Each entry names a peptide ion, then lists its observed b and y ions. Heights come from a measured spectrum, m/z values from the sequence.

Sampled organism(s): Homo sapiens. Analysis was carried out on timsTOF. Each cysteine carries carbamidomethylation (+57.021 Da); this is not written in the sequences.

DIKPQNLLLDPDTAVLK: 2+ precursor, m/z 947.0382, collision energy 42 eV
357.213 (999) (b3)
971.541 (907) (y9)
646.377 (897) (y6)
922.536 (724) (b8)
858.457 (662) (y8)
1536.863 (632) (y14)
1084.625 (571) (y10)
696.367 (520) (b6)
743.430 (510) (y7)
1150.647 (510) (b10)
809.452 (500) (b7)
531.350 (438) (y5)
582.325 (438) (b5)
1035.620 (438) (b9)
1362.726 (336) (b12)

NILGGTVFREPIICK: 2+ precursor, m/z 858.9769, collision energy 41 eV
1062.576 (999) (y8)
341.218 (959) (b3)
307.143 (831) (y2)
420.228 (823) (y3)
1376.735 (647) (y12)
455.261 (480) (b5)
1297.726 (471) (b12)
1410.810 (408) (b13)
1087.589 (368) (b10)
1489.820 (352) (y13)
1161.645 (344) (y9)
1319.714 (336) (y11)
655.377 (312) (b7)
630.364 (192) (y5)

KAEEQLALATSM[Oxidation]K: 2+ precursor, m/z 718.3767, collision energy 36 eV
294.148 (999) (y2)
553.265 (929) (y5)
850.470 (914) (y8)
737.386 (891) (y7)
699.367 (875) (b6)
586.283 (790) (b5)
666.349 (767) (y6)
978.529 (713) (y9)
1142.605 (697) (b11)
458.225 (681) (b4)
329.182 (651) (b3)
381.180 (643) (y3)
883.488 (565) (b8)
770.404 (550) (b7)
1055.573 (441) (b10)
482.228 (410) (y4)
954.525 (356) (b9)
1307.651 (310) (y12)
1107.571 (294) (y10)

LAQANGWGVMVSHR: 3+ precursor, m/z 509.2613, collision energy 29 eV
629.319 (999) (y5)
785.409 (778) (y7)
498.267 (417) (b5)
399.210 (351) (y3)
498.278 (291) (y4)
671.328 (157) (y12(2+))
706.846 (150) (y13(2+))
1028.509 (134) (y9)
728.387 (129) (y6)
607.298 (111) (y11(2+))
313.187 (108) (b3)
1142.552 (76) (y10)
571.780 (76) (y10(2+))
315.163 (66) (y5(2+))
312.178 (60) (y2)
1213.589 (56) (y11)
393.208 (54) (y7(2+))
486.248 (53) (y8(2+))
798.389 (46) (b8)
364.697 (43) (y6(2+))
1028.498 (37) (b10)
676.332 (28) (b13(2+))
384.224 (27) (b4)
555.289 (26) (b6)
200.109 (25) (y3(2+))
514.758 (23) (y9(2+))
897.458 (18) (b9)
1214.599 (16) (b12)
971.488 (16) (y8)
741.368 (14) (b7)
1127.567 (14) (b11)

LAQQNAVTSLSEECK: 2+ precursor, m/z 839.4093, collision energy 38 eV
441.246 (999) (b4)
953.424 (842) (y8)
725.394 (735) (b7)
652.261 (710) (y5)
555.289 (660) (b5)
626.326 (636) (b6)
1123.530 (619) (y10)
565.229 (611) (y4)
436.186 (553) (y3)
313.187 (479) (b3)
852.377 (479) (y7)
307.143 (413) (y2)
1052.493 (363) (y9)
1365.631 (239) (y12)
765.345 (223) (y6)
1237.573 (206) (y11)
913.474 (190) (b9)

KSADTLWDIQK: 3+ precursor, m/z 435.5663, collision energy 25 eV
388.255 (999) (y3)
689.362 (833) (y5)
616.330 (761) (b6)
545.282 (595) (y9(2+))
459.222 (523) (b8(2+))
503.246 (464) (b5)
275.171 (416) (y2)
503.282 (369) (y4)
402.198 (363) (b4)
1030.520 (333) (b9)
802.446 (315) (y6)

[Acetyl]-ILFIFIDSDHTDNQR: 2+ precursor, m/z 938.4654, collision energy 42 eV
633.295 (999) (y5)
676.407 (594) (b5)
1087.440 (594) (y9)
416.254 (548) (b3)
529.338 (462) (b4)
885.381 (457) (y7)
269.186 (451) (b2)
1200.524 (365) (y10)
1460.676 (342) (y12)
417.220 (314) (y3)
789.491 (285) (b6)
1347.592 (263) (y11)
770.354 (211) (y6)

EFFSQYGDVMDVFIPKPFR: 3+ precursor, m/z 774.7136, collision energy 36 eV
949.977 (999) (y16(2+))
842.432 (815) (y14(2+))
760.900 (710) (y13(2+))
559.821 (644) (y9(2+))
322.698 (609) (y5(2+))
502.308 (495) (y8(2+))
732.389 (460) (y12(2+))
906.461 (421) (y15(2+))
644.388 (403) (y5)
1003.609 (386) (y8)
802.341 (359) (b6)
277.118 (350) (b2)
511.219 (337) (b4)
1023.511 (337) (y17(2+))
757.472 (311) (y6)
1204.498 (272) (b10)
419.240 (219) (y3)
322.187 (197) (y2)
547.335 (197) (y4)
424.187 (184) (b3)
1118.636 (184) (y9)
1249.676 (171) (y10)
904.540 (140) (y7)
625.342 (123) (y10(2+))

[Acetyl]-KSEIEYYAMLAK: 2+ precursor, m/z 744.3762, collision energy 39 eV
387.187 (999) (b3)
988.481 (706) (y8)
1157.518 (611) (b9)
1101.565 (571) (y9)
462.274 (563) (y4)
1317.640 (531) (y11)
792.377 (491) (b6)
331.234 (484) (y3)
1270.602 (452) (b10)
629.314 (420) (b5)
859.438 (404) (y7)
1026.478 (380) (b8)
218.150 (309) (y2)
500.271 (309) (b4)
1230.608 (309) (y10)
533.312 (262) (y5)
696.375 (246) (y6)
955.441 (246) (b7)

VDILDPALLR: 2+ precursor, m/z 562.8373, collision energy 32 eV
569.377 (999) (y5)
684.404 (584) (y6)
797.488 (367) (y7)
1025.599 (177) (y9)
328.187 (134) (b3)
910.572 (115) (y8)
215.103 (114) (b2)
472.324 (46) (y4)
401.287 (41) (y3)
441.271 (38) (b4)
288.203 (36) (y2)
556.298 (28) (b5)
837.472 (26) (b8)
724.388 (20) (b7)
653.350 (18) (b6)

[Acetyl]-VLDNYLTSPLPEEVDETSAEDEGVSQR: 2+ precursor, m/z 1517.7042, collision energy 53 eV
546.299 (999) (y5)
484.240 (760) (b4)
647.304 (622) (b5)
948.467 (603) (b8)
390.210 (502) (y3)
790.369 (496) (y7)
760.388 (478) (b6)
861.435 (471) (b7)
370.197 (459) (b3)
1384.699 (452) (b12)
1422.598 (440) (y13)
1513.742 (434) (b13)
303.178 (415) (y2)
675.342 (408) (y6)
1521.666 (408) (y14)
1178.528 (364) (y11)
1077.481 (346) (y10)
919.412 (333) (y8)
489.278 (264) (y4)
1158.604 (170) (b10)

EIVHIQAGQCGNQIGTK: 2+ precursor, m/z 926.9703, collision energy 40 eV
1062.500 (999) (y10)
720.404 (869) (b6)
791.441 (810) (b7)
592.345 (656) (b5)
248.160 (627) (y2)
479.261 (620) (b4)
305.182 (585) (y3)
1374.679 (573) (y13)
848.462 (414) (b8)
976.521 (414) (b9)
418.266 (402) (y4)
1261.595 (349) (y12)
877.420 (290) (y8)
1136.552 (290) (b10)
546.325 (219) (y5)
717.389 (219) (y7)
1005.478 (183) (y9)
1133.537 (160) (y11)

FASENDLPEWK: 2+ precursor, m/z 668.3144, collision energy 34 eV
559.287 (999) (y4)
901.441 (435) (y7)
672.372 (299) (y5)
787.398 (258) (y6)
1117.516 (172) (y9)
333.192 (170) (y2)
664.257 (150) (b6)
219.113 (147) (b2)
306.145 (139) (b3)
777.341 (107) (b7)
1189.516 (93) (b10)
435.187 (79) (b4)
1030.484 (77) (y8)
1003.437 (66) (b9)
1188.553 (64) (y10)
462.235 (60) (y3)
549.230 (22) (b5)